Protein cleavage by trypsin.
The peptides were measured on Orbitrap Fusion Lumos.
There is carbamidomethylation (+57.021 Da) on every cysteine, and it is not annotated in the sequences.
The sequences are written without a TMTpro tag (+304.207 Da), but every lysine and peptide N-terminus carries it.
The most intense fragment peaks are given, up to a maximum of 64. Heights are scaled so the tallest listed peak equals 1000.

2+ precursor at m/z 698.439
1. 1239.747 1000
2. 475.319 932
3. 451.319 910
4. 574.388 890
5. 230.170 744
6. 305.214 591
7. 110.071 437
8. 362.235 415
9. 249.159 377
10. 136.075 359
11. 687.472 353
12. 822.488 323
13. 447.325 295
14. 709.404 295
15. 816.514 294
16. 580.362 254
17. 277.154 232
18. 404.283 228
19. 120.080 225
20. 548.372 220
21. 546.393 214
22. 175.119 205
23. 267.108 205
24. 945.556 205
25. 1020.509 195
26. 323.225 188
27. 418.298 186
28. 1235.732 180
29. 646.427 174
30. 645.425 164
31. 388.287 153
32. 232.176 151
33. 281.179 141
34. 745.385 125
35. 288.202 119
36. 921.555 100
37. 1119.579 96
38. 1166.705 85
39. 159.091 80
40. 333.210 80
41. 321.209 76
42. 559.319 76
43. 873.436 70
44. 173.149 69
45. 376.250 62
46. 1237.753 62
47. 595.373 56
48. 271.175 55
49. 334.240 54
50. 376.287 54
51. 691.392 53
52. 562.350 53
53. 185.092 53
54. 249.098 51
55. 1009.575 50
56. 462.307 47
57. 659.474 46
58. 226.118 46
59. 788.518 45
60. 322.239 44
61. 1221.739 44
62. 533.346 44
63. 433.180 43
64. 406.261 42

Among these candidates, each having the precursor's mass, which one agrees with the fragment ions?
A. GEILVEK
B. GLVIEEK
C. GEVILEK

(B)
The counts of b and y ions that match are 5 for A, 11 for B and 5 for C.

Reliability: confident
Peaks accounted for:
| m/z | ion |
|---|---|
| 475.319 | b2 |
| 451.319 | y1 |
| 574.388 | b3 |
| 305.214 | intact tag |
| 362.235 | b1 |
| 687.472 | b4 |
| 822.488 | y4 |
| 447.325 | a2 |
| 709.404 | y3 |
| 816.514 | b5 |
| 580.362 | y2 |
| 546.393 | a3 |
| 945.556 | b6 |
| 921.555 | y5 |
| 334.240 | a1 |
| 691.392 | y3-H2O |
| 562.350 | y2-H2O |
| 659.474 | a4 |
| 788.518 | a5 |